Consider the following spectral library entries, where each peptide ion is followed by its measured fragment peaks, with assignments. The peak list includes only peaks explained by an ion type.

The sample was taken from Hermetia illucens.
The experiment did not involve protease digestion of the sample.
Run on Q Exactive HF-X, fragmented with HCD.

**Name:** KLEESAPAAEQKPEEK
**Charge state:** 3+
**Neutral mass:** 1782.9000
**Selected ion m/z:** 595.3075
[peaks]
(129.103 100%) "y1-18", (502.251 48%) "y4", (658.342 40%) "b6", (563.792 26%) "y10^2", (1126.578 20%) "y10"
(240.134 18%) "int. APA", (258.145 17%) "y2-18", (958.487 16%) "y8", (826.430 15%) "b8", (630.344 14%) "y5"
(276.156 13%) "y2", (147.113 13%) "y1", (130.087 12%) "y1-17", (887.443 11%) "y7", (199.109 11%) "int. PE-28"
(625.335 10%) "int. PAAEQK", (169.097 9%) "int. AP", (1029.524 9%) "y9", (897.469 8%) "b9", (758.401 8%) "y6"
(640.334 8%) "b6-18", (227.102 7%) "int. PE", (369.178 7%) "int. PAAE", (243.135 7%) "int. LE", (828.415 6%) "y15^2"
Reliability: very strong